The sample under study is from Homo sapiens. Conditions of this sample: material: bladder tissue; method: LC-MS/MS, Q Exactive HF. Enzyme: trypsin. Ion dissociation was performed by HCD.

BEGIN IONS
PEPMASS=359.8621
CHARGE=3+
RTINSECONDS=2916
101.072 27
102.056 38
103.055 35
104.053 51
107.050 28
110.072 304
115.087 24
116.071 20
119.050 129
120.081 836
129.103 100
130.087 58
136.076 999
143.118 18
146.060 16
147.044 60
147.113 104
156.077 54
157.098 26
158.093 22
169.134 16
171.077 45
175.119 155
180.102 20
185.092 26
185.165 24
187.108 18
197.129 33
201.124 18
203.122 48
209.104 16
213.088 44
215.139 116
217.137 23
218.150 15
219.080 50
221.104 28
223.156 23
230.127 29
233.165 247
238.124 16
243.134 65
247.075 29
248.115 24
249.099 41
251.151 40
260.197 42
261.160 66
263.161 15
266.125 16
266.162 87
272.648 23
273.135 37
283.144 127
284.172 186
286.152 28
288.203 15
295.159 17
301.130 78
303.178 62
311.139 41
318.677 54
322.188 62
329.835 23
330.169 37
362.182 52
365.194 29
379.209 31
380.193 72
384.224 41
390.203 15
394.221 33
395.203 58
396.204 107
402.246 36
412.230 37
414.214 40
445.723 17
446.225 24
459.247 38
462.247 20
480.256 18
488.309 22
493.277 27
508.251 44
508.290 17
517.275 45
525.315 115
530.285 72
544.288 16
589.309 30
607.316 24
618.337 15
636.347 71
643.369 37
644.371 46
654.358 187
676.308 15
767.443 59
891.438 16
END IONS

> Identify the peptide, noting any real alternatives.
YFLELQHK
Confidence in the match: secure
Other contenders: nothing close

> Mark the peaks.
immonium Q 101.072 | immonium E 102.056 | immonium H 110.072 | immonium F 120.081 | y(1)-H2O 129.103 | y(1)-NH3 130.087 | immonium Y 136.076 | y(1) 147.113 | int(LE-CO) 215.139 | int(FL-CO) 233.165 | int(LE) 243.134 | int(FL) 261.160 | y(4)++ 263.161 | int(QH) 266.125 | y(2)-H2O 266.162 | a(2) 283.144 | y(2) 284.172 | b(2) 311.139 | y(5)-H2O++ 318.677 | int(LQH) 379.209 | y(6)++ 384.224 | int(FLE) 390.203 | y(3)-H2O 394.221 | y(3)-NH3 395.203 | y(3) 412.230 | int(ELQH) 508.251 | y(4)-NH3 508.290 | y(4) 525.315 | y(5)-H2O 636.347 | y(5) 654.358 | y(6) 767.443

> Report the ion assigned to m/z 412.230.
m/z 412.230 corresponds to y(3), i.e. the last 3 residues (QHK), charge 1+.

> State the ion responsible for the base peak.
The peak at m/z 136.076 is the ion immonium Y, which here means the immonium ion of tyrosine.

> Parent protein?
Microtubule-associated serine/threonine-protein kinase 4 (MAST4, O15021), residues 438 to 445.

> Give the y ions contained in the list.
y1, y2, y3, y4, y5 and y6.